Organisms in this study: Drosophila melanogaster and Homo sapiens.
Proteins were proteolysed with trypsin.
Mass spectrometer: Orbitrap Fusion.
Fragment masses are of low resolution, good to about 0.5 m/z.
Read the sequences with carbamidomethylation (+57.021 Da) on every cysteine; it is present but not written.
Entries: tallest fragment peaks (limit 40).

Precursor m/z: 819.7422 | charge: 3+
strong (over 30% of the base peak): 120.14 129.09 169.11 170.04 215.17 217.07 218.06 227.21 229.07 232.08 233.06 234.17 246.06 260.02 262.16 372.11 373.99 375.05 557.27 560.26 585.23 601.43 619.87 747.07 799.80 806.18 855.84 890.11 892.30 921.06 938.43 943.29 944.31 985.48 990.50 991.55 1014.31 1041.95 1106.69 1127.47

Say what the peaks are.
246.06 b2; 262.16 y2; 375.05 b3; 799.80 y15 2+; 806.18 y7; 892.30 b16 2+; 921.06 y17 2+; 943.29 y8; 985.48 y18 2+; 1014.31 y9; 1041.95 y19 2+; 1106.69 y20 2+; 1127.47 y10

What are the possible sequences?
NMEIEEIAVTTVLAHMANIDSR
Chance of being right: 0.99

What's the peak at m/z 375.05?
At m/z 375.05 the ion is b3, which denotes the first 3 residues (NME), charge 1+.

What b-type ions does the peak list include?
b2, b3 and b16.